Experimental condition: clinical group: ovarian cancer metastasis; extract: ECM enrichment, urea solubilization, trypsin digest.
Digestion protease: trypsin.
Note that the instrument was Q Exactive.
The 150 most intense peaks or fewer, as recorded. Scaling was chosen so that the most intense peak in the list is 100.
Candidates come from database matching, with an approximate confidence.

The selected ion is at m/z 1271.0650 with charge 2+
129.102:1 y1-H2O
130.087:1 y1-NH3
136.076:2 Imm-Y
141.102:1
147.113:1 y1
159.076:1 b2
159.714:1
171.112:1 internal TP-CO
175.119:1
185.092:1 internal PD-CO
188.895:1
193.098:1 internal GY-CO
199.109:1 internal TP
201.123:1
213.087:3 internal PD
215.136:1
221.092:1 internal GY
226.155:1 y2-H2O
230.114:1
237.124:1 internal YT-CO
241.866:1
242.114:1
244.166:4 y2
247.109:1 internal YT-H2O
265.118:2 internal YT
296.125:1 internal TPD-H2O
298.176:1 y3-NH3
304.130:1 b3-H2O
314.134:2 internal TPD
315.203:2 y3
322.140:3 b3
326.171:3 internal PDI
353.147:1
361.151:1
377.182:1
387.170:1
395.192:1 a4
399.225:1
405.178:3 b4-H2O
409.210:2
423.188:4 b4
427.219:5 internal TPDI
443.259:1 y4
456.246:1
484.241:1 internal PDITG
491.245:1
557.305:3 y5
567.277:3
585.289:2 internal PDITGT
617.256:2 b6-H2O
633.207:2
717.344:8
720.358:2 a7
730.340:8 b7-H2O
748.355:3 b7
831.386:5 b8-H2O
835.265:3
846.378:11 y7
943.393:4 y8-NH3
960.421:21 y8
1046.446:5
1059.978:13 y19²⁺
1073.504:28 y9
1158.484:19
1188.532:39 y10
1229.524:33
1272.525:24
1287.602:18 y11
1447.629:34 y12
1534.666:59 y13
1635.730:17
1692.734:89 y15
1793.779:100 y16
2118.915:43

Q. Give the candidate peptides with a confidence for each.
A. TGYTPDITGTSC[+57.0215]VDLNEC[+57.0215]NQAPK (prob. 99%)

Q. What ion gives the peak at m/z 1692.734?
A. The peak at m/z 1692.734 is the ion y15, which here means the last 15 residues (GTSCVDLNECNQAPK), charge 1+.

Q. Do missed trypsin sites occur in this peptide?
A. No missed cleavages.